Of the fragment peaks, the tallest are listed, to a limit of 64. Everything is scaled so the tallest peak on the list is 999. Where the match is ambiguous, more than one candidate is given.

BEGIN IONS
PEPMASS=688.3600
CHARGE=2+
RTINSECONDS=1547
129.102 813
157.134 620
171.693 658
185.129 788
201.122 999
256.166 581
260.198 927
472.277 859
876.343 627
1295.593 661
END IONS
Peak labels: 201.122 is int(LS), 260.198 is y2, 472.277 is y4, 129.102 is y1-H2O, 185.129 is b2, 157.134 is a2, 256.166 is b3
Call: IAAAM[Oxidation]LSETPDIK, 90%
Modifications: oxidation on M5
Precursor error: -0.7 ppm
Explained intensity: 74%
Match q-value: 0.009
Measured neutral mass: 1374.705 Da

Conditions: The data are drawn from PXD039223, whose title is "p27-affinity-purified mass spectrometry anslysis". Sample details: organism: Homo sapiens; strain: HEK293T; material: cells; genotype: overexpression of Flag-tagged p27 (CDKN1B); treatment: IgG control immunoprecipitation; extract: immunoprecipitate. Digestion: trypsin. Instrument: Q Exactive HF (fragmentation by HCD).